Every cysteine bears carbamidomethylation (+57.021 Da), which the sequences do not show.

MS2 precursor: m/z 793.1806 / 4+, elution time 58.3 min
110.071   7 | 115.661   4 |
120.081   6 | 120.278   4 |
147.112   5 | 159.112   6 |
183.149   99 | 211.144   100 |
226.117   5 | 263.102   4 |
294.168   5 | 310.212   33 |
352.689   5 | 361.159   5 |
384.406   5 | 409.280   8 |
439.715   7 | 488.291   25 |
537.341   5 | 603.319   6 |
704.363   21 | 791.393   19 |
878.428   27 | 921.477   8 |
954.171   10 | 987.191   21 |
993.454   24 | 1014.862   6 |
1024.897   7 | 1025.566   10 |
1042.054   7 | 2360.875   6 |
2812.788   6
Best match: PLVVQVPTFARRSNVLTGLQDSSTDNRAK
Estimated confidence: fairly confident
Runners-up: n/a
Elemental formula: C136H229N43O44
Precursor error: -2.2 ppm
Share of listed intensity explained: 83%
Cleavages seen: 12 of 28
Organism: Homo sapiens
Measured neutral mass: 3168.693 Da
Order taken from the database: V6-Q20, N26-A28
Peaks accounted for: 120.081 immonium F, 147.112 y1, 183.149 a2, 211.144 b2, 310.212 b3, 352.689 y6++, 409.280 b4, 439.715 y8++, 488.291 y4, 537.341 b5, 603.319 y5, 704.363 y6, 791.393 y7, 878.428 y8, 954.171 y26+++, 987.191 y27+++, 993.454 y9, 1024.897 y28+++

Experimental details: The sample material stems from Homo sapiens. The study develops a proteomic method to map SUMO2 modification sites on a proteome-wide scale. Human cells expressing 6His-tagged SUMO2 with a T90K mutation were used; SUMO2-conjugated proteins were purified and digested, and diGly-lysine remnant peptides were immunoprecipitated and analysed by LC-MS/MS, with heat shock among the conditions. Sample details: material: cells; method: Q Exactive LC-MS/MS. Which fragmentation method? HCD.